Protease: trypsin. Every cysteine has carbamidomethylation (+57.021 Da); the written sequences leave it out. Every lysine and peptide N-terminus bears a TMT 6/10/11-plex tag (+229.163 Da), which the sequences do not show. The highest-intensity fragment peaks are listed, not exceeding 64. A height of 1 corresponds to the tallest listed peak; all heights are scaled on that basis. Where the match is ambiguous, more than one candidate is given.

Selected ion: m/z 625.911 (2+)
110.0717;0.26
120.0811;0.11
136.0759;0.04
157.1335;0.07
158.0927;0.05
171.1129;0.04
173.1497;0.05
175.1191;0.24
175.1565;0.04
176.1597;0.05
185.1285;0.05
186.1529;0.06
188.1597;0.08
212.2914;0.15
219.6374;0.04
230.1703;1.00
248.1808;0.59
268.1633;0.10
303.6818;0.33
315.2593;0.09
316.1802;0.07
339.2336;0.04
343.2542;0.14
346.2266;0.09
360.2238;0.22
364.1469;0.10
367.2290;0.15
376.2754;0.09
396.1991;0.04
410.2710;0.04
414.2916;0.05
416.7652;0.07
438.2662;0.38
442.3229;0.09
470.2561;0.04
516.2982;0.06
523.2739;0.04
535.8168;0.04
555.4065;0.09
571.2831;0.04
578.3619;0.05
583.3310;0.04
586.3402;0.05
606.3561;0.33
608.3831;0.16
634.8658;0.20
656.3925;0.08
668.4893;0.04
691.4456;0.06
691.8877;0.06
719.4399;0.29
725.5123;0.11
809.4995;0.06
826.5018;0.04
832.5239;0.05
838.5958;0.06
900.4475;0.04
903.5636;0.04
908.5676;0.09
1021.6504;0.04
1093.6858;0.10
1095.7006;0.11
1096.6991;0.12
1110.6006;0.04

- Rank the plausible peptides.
  1. LVLIGIHTR, 99%

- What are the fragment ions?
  {"175.1191": "y1", "583.3310": "y5", "809.4995": "y7", "908.5676": "y8", "343.2542": "b1", "442.3229": "b2", "555.4065": "b3", "668.4893": "b4", "725.5123": "b5", "838.5958": "b6", "158.0927": "y1-17", "396.1991": "y3-17", "315.2593": "a1", "110.0717": "imm(H)", "230.1703": "cleaved tag"}

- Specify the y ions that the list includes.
  y1, y5, y7 and y8.

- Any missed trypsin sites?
  Zero.